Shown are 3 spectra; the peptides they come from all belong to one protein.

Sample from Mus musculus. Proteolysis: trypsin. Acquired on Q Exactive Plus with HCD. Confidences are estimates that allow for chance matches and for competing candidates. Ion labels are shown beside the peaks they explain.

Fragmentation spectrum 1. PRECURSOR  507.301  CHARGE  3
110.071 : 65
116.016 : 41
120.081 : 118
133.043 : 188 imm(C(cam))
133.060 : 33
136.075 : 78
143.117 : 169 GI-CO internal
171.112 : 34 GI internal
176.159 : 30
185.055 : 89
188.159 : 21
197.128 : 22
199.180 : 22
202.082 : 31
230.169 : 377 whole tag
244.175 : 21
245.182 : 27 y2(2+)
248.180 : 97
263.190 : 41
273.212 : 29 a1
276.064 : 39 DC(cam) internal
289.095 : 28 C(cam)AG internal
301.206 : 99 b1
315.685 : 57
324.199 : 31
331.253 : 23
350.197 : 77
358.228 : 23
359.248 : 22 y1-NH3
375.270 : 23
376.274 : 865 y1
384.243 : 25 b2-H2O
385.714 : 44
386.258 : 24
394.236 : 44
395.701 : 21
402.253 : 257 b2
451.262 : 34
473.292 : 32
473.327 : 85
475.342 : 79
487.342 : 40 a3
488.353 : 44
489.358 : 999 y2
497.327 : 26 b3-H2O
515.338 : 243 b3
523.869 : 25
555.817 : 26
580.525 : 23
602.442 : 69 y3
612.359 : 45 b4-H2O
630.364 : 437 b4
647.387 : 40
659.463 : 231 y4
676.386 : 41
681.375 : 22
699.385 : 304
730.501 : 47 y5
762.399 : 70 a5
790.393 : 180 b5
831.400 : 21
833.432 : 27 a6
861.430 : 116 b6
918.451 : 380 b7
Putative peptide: (tmt)-ATIDC(cam)AGILK(tmt) (confidence 99%)

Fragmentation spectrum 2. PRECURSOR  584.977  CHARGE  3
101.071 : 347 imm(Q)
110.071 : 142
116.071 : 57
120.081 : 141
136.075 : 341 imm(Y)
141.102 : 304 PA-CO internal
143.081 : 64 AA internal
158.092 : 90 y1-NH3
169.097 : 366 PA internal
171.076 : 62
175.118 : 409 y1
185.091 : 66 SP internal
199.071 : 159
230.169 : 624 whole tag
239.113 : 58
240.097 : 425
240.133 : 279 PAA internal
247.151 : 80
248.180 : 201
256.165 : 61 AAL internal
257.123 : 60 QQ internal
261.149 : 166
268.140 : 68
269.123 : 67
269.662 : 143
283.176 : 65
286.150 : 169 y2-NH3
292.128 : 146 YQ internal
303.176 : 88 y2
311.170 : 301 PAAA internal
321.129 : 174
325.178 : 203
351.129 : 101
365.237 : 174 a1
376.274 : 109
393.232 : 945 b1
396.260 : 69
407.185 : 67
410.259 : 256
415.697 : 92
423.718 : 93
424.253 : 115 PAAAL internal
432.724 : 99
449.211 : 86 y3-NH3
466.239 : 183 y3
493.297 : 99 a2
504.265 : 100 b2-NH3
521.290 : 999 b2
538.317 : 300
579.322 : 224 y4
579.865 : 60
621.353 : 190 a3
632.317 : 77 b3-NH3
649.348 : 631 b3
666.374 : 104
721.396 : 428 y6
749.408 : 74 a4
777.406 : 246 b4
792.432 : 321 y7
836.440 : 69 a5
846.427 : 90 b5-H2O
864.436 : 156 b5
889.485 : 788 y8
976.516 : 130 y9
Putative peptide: (tmt)-YQQQSPAAALYQR (confidence 99%)

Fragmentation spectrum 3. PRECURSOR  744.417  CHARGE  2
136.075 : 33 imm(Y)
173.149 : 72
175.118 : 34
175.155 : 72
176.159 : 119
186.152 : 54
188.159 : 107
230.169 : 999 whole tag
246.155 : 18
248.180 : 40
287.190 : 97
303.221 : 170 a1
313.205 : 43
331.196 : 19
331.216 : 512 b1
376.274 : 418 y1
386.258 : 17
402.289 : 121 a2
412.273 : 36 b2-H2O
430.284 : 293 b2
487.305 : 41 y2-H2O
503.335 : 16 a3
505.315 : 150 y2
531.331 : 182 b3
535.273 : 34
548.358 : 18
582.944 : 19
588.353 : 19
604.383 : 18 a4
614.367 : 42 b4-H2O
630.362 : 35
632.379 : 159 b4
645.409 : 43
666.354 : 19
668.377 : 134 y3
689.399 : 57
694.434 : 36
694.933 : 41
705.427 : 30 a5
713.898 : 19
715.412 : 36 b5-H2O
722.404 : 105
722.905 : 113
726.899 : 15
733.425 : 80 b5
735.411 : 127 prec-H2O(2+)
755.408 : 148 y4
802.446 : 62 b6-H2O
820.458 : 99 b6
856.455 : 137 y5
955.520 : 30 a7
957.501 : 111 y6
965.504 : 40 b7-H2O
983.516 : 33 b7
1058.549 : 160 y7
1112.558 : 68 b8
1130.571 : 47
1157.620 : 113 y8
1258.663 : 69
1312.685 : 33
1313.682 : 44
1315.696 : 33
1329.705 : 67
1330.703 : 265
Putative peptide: (tmt)-TVTTTSYEK(tmt) (confidence 99%)

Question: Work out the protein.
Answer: Nuclear factor of activated T-cells, cytoplasmic 2 (Nfatc2, Q60591).

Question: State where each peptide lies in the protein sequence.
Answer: TVTTTSYEK (485-493), ATIDCAGILK (513-522), YQQQSPAAALYQR (744-756).

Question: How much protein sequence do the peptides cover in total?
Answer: 32 of 927 residues; coverage 3%.